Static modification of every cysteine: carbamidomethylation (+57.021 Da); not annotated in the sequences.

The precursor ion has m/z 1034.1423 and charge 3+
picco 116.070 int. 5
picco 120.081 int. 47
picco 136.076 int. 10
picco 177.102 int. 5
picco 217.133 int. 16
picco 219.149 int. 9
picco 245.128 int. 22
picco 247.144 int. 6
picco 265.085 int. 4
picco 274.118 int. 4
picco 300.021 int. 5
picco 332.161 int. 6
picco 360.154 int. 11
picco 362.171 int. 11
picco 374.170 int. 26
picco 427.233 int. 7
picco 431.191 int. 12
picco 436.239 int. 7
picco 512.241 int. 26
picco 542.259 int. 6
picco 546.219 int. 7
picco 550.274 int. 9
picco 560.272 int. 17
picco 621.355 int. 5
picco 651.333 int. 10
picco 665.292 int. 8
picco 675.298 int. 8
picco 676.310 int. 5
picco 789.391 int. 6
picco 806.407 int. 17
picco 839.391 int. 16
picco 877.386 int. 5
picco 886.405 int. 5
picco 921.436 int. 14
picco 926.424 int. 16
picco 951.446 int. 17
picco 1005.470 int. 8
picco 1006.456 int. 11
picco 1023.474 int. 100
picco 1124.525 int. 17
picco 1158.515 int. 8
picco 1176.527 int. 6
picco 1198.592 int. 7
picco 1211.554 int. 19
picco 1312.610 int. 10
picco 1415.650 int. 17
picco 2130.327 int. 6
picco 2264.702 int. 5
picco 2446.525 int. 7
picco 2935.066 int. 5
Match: VFDPFSLDLYDPFEGFSTPSGMTNTTSK [very strong]
PTMs: none
Formula: C141H202N30O47S
Calculated monoisotopic mass: 3099.4059 Da
Precursor error: -0.3 ppm
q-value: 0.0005
Taxon: Brassica napus
Peak annotations:
120.081 → immonium F
136.076 → immonium Y
217.133 → internal-PF-CO
219.149 → a2
245.128 → internal-PF
247.144 → b2
332.161 → internal-PFS
360.154 → internal-FDP
362.171 → b3
374.170 → internal-PFE
431.191 → internal-PFEG
436.239 → y4
512.241 → y10++
560.272 → internal-PFSLD
651.333 → y6
665.292 → internal-PFEGFS
806.407 → b7
839.391 → y8
921.436 → b8
926.424 → y9
1005.470 → y10-H2O
1006.456 → y10-NH3
1023.474 → y10
1124.525 → y11
1211.554 → y12
1312.610 → b11
1415.650 → y14

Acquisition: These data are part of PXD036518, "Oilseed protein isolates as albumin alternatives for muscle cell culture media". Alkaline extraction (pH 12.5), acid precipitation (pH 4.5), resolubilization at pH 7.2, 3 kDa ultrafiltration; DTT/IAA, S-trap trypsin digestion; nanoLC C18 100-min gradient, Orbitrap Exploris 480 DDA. Recorded for this sample: organism: Brassica napus; material: rapeseed protein isolate; extract: alkaline extraction, acid precipitation, soluble at pH 7.2, ultrafiltration 3 kDa. Digest: trypsin. Note that the data were acquired on Orbitrap Exploris 480 with HCD fragmentation.